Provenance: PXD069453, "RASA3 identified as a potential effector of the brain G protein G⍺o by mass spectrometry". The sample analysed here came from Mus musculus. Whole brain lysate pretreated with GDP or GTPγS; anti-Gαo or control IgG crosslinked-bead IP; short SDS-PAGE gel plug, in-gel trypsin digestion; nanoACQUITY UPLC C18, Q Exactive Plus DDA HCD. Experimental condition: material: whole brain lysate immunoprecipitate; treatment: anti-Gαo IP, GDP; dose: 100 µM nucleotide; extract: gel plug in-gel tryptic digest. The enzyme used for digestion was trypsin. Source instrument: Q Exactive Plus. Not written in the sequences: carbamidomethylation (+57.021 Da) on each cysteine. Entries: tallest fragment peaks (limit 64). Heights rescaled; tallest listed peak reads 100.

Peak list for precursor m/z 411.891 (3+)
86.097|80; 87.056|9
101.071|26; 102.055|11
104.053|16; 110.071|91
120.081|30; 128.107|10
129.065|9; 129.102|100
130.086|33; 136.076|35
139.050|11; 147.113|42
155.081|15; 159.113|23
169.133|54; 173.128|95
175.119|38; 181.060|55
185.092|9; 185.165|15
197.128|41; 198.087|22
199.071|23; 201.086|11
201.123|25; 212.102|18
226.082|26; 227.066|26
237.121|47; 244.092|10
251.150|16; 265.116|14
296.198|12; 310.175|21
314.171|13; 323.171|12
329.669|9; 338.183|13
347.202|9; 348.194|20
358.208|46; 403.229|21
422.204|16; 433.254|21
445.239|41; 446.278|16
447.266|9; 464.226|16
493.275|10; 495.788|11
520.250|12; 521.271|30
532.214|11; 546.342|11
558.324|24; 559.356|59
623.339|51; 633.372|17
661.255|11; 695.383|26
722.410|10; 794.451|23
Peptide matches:
1. QDPVVHLSPNK	0.99
Mods: none; Calculated mass: 1232.6513 Da; Cleavages seen: 8 of 10; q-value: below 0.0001; Organism: Mus musculus; Order not fixed by the main ion series: Q1-D2, P9-N10
Ion assignments: 129.102: y1-H2O | 110.071: immonium H | 86.097: immonium L/I | 358.208: y3 | 147.113: y1 | 445.239: y4 | 130.086: y1-NH3 | 521.271: b5-H2O | 101.071: a1 | 695.383: y6 | 226.082: b2-H2O | 227.066: b2-NH3 | 558.324: y5 | 794.451: y7 | 433.254: int PVVH | 348.194: y6++ | 633.372: int PVVHLS | 422.204: b4-H2O | 338.183: int HLS | 296.198: int PVV | 546.342: int PVVHL | 495.788: y9++ | 244.092: b2 | 329.669: b6-H2O++ | 87.056: immonium N | 447.266: y8++